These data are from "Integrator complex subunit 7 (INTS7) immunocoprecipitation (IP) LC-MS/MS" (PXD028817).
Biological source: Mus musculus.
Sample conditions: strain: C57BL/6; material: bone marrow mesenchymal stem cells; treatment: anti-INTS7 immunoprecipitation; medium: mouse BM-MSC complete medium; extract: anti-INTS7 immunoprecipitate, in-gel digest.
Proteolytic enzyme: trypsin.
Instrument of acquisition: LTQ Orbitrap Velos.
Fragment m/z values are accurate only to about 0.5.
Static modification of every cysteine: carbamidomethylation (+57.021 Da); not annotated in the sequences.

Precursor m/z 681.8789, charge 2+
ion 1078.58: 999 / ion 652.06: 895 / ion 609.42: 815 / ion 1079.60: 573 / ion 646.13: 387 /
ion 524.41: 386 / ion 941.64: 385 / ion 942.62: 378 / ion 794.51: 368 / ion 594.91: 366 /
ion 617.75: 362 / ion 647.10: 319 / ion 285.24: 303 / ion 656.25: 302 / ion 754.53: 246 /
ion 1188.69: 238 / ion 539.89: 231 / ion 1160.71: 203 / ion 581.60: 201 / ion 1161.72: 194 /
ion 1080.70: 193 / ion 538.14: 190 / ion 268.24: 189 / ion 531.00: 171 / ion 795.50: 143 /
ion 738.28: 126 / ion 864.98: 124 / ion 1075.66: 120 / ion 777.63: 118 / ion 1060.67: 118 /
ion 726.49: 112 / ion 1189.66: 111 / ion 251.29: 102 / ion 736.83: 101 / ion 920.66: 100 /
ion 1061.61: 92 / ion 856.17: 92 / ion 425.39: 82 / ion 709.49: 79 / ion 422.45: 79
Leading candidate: KRHFNAPSHIR [99%]
Elemental formula: C60H95N23O14
Calculated mass: 1361.7429 Da
Mass error: +0.3 ppm
Bonds covered: 8 of 10
Measured neutral mass: 1361.743 Da
Peak labels:
ion 1078.58: 999 [y9+] / ion 652.06: 895 [n/a] / ion 609.42: 815 [y5+] / ion 1079.60: 573 [y9+ 13C] / ion 646.13: 387 [n/a] /
ion 524.41: 386 [n/a] / ion 941.64: 385 [y8+] / ion 942.62: 378 [n/a] / ion 794.51: 368 [y7+] / ion 594.91: 366 [b10++] /
ion 617.75: 362 [y10++] / ion 647.10: 319 [n/a] / ion 285.24: 303 [b2+] / ion 656.25: 302 [n/a] / ion 754.53: 246 [b6+] /
ion 1188.69: 238 [b10+] / ion 539.89: 231 [y9++] / ion 1160.71: 203 [a10+] / ion 581.60: 201 [n/a] / ion 1161.72: 194 [n/a] /
ion 1080.70: 193 [n/a] / ion 538.14: 190 [n/a] / ion 268.24: 189 [b2-NH3+] / ion 531.00: 171 [y9-H2O++] / ion 795.50: 143 [y7+ 13C] /
ion 738.28: 126 [n/a] / ion 864.98: 124 [n/a] / ion 1075.66: 120 [b9+] / ion 777.63: 118 [n/a] / ion 1060.67: 118 [y9-H2O+] /
ion 726.49: 112 [a6+] / ion 1189.66: 111 [b10+ 13C] / ion 251.29: 102 [n/a] / ion 736.83: 101 [n/a] / ion 920.66: 100 [n/a] /
ion 1061.61: 92 [n/a] / ion 856.17: 92 [n/a] / ion 425.39: 82 [y3+] / ion 709.49: 79 [n/a] / ion 422.45: 79 [b3+]